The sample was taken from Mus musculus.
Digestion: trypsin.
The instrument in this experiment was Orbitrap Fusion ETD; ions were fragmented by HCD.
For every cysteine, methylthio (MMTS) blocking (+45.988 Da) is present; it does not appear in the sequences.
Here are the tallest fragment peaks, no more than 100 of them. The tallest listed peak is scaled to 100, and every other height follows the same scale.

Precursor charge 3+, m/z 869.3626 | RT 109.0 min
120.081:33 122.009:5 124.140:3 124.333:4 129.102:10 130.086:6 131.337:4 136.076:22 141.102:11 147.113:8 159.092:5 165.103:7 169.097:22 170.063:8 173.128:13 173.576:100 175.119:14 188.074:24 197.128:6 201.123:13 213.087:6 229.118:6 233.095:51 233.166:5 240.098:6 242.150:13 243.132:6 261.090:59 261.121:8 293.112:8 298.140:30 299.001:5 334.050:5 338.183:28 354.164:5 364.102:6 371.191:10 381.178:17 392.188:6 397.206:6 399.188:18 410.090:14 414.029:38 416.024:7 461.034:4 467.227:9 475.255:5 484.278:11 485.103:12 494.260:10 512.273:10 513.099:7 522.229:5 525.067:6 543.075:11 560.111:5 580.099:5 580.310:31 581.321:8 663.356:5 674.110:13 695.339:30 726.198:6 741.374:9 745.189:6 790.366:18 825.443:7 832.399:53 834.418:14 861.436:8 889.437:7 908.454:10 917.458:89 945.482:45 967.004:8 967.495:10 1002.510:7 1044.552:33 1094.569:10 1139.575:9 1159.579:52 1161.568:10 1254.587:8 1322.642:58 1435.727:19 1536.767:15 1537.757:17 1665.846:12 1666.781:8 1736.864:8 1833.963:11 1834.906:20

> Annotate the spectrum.
y1 +R at 175.119; y2 +Y at 338.183; y3 +E at 467.227; y4 +I at 580.310; y5 +D at 695.339; y6 +H at 832.399; y7 +L at 945.482; y8 +V at 1044.552; y9 +D at 1159.579; y10 +Y at 1322.642; y11 +L at 1435.727; y12 +T at 1536.767; y14 +AE at 1736.864; y15^2 +P at 917.458; b2 +ME at 261.090; b3 +C at 410.090; b5 +CD at 674.110; y15-H2O^2 at 908.454; a2 at 233.095; internal-PA-CO at 141.102; internal-PA at 169.097; internal-VP at 197.128; internal-DI-CO at 201.123; internal-DI at 229.118; internal-EY at 293.112; internal-PAE at 298.140; internal-CC at 299.001; internal-CDV at 364.102; internal-PAET at 399.188; internal-CCD at 414.029; internal-PAETL at 512.273; internal-CCDV at 513.099; internal-ECCD at 543.075; imm Y at 136.076; y12 iso1 at 1537.757

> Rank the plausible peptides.
MECCDVPAETLYDVLHDIEYR (prob. 99%)

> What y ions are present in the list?
y1, y2, y3, y4, y5, y6, y7, y8, y9, y10, y11, y12, y14 and y15.

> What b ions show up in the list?
b2, b3 and b5.